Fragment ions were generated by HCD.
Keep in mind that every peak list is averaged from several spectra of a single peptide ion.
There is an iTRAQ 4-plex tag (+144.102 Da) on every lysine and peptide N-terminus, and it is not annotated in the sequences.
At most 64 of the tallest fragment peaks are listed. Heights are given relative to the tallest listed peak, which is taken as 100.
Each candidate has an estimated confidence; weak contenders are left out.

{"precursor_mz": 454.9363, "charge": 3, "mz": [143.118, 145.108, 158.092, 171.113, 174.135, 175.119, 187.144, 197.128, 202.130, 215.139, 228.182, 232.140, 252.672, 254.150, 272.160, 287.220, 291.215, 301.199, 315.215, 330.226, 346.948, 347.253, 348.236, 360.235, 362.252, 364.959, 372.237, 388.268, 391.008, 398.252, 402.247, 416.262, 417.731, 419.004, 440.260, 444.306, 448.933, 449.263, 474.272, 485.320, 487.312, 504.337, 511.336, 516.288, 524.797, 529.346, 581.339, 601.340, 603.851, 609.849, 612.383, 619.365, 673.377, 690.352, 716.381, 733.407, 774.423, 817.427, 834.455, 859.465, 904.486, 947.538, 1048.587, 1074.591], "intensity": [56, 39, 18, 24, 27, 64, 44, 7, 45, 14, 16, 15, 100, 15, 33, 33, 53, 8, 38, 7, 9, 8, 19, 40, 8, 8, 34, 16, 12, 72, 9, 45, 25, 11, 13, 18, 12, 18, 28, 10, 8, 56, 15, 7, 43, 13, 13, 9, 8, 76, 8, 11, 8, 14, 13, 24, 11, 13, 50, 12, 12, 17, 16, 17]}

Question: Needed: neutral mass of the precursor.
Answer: Applying (m/z − 1.00728) × 3 yields 1361.787 Da.

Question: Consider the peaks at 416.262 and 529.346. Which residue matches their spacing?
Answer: The separation is 113.084, consistent with leucine or isoleucine (L/I) at residue mass 113.084.

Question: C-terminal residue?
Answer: Arginine, R.

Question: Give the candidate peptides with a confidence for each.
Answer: GITITNDKGR
Conf.: secure

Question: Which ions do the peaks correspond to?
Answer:
ion	m/z
y3^2	252.672
b3-H2O	398.252
y1	175.119
y3	504.337
y6	834.455
b3	416.262
b1	202.130
internal IT-CO	187.144
y8^2	524.797
tag ion	145.108
b2	315.215
a2	287.220
y7^2	474.272
a1	174.135
y6^2	417.731
y5	733.407
precursor-NH3^3	449.263
y1-NH3	158.092
y7	947.538
y8	1048.587
a3	388.268
y2	232.140
b4-H2O	511.336
internal IT	215.139
y6-NH3	817.427
y5-NH3	716.381
y9^2	581.339
b4	529.346
b7	859.465
precursor-H2O^3	448.933
y4	619.365
b5-H2O	612.383
y3-NH3	487.312
internal IT-H2O	197.128
y8-NH3^2	516.288
internal KG	330.226

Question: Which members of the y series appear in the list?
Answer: y1, y2, y3, y4, y5, y6, y7, y8 and y9.

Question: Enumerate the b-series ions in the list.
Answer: b1, b2, b3, b4 and b7.

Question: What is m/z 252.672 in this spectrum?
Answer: The peak at m/z 252.672 is the ion y3^2, which here means the last 3 residues (KGR), charge 2+.